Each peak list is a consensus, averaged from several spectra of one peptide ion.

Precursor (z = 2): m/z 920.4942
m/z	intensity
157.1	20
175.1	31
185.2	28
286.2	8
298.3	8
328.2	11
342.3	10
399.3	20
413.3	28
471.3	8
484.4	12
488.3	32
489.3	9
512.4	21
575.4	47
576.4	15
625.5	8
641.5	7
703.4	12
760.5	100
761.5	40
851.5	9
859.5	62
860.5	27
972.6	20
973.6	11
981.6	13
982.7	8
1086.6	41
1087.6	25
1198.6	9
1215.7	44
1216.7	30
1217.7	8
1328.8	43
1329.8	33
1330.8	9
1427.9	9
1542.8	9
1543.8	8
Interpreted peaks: 157.1 [a2 or y1-H2O] | 175.1 [y1] | 185.2 [b2] | 298.3 [b3] | 413.3 [b4] | 471.3 [y4-NH3] | 484.4 [a5] | 488.3 [y4] | 489.3 [y4 isotope] | 512.4 [b5] | 575.4 [y5] | 576.4 [y5 isotope] | 625.5 [b6] | 703.4 [y6] | 760.5 [y7] | 761.5 [y7 isotope] | 851.5 [b8-NH3] | 859.5 [y8] | 860.5 [y8 isotope] | 972.6 [y9] | 973.6 [y9 isotope] | 981.6 [b9] | 982.7 [b9 isotope] | 1086.6 [y10] | 1087.6 [y10 isotope] | 1198.6 [y11-NH3] | 1215.7 [y11] | 1216.7 [y11 isotope] | 1328.8 [y12] | 1329.8 [y12 isotope] | 1427.9 [y13] | 1542.8 [y14] | 1543.8 [y14 isotope]
Plausible peptides:
#1 ALLDVLENLVGQSPTDR [almost certain]
Mods: none
Monoisotopic mass: 1838.9738 Da
Explained intensity: 92%
Bond coverage: 13 of 16
Order taken from the database: A1-L2, P14-D16

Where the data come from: The sample under study is from Zea mays. Fragmentation | HCD. The fragment scans are low resolution (about ±0.5 m/z).